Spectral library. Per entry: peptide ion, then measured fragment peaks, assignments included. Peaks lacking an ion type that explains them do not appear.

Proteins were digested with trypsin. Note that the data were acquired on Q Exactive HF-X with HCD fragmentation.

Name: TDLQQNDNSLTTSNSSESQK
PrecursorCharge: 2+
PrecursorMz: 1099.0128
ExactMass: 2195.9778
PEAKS
• 101.072 | 0.092 immonium Q
• 147.114 | 0.139 y1
• 217.085 | 0.235 b2
• 242.153 | 0.273 internal LQ
• 257.128 | 0.134 internal QQ
• 258.150 | 0.080 y2-NH3
• 275.175 | 0.093 y2
• 330.170 | 0.312 b3
• 362.208 | 0.533 y3
• 370.215 | 0.082 internal LQQ
• 440.219 | 0.096 b4-H2O
• 458.231 | 0.334 b4
• 491.253 | 0.156 y4
• 578.286 | 0.306 y5
• 586.290 | 0.257 b5
• 665.317 | 0.362 y6
• 700.337 | 0.080 b6
• 779.363 | 0.344 y7
• 798.337 | 0.073 b7-NH3
• 815.368 | 0.107 b7
• 861.396 | 0.074 y16-H2O 2+
• 866.395 | 0.681 y8
• 925.424 | 0.128 y17-H2O 2+
• 967.445 | 0.760 y9
• 999.416 | 0.100 b9-NH3
• 1016.437 | 0.126 b9
• 1068.494 | 1.000 y10
• 1090.500 | 0.116 precursor-NH3 2+
• 1181.579 | 0.333 y11
• 1268.613 | 0.367 y12
• 1382.660 | 0.220 y13
• 1497.685 | 0.199 y14
• 1594.713 | 0.080 y15-NH3
• 1611.732 | 0.332 y15
• 1722.766 | 0.124 y16-NH3
• 1739.784 | 0.136 y16
END
Confidence: very strong, 99%

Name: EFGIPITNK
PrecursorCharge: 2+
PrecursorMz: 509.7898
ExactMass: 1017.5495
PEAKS
• 120.082 | 1.000 immonium F
• 129.104 | 0.160 y1-H2O
• 130.088 | 0.043 y1-NH3
• 147.115 | 0.114 y1
• 183.151 | 0.081 internal IP-CO
• 211.147 | 0.064 internal IP
• 249.126 | 0.260 a2
• 259.111 | 0.209 b2-H2O
• 261.159 | 0.098 y2
• 277.122 | 0.048 b2
• 286.677 | 0.106 y5 2+
• 312.196 | 0.051 internal PIT
• 316.133 | 0.061 b3-H2O
• 334.144 | 0.119 b3
• 362.208 | 0.276 y3
• 426.241 | 0.041 internal PITN
• 475.295 | 0.041 y4
• 554.337 | 0.056 y5-H2O
• 555.323 | 0.050 y5-NH3
• 572.347 | 0.926 y5
• 742.455 | 0.119 y7
END
Confidence: very strong, 99%

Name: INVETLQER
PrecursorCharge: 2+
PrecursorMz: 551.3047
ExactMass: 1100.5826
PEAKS
• 175.121 | 0.155 y1
• 186.126 | 0.179 internal NV-CO
• 200.142 | 0.132 a2
• 211.110 | 0.185 b2-NH3
• 214.121 | 0.101 internal NV
• 228.137 | 1.000 b2
• 304.166 | 0.065 y2
• 327.207 | 0.133 b3
• 432.227 | 0.138 y3
• 545.310 | 0.192 y4
• 646.360 | 0.720 y5
• 757.389 | 0.100 y6-H2O
• 775.404 | 0.880 y6
• 874.475 | 0.874 y7
• 971.499 | 0.060 y8-NH3
• 988.517 | 0.352 y8
END
Confidence: very strong, 99%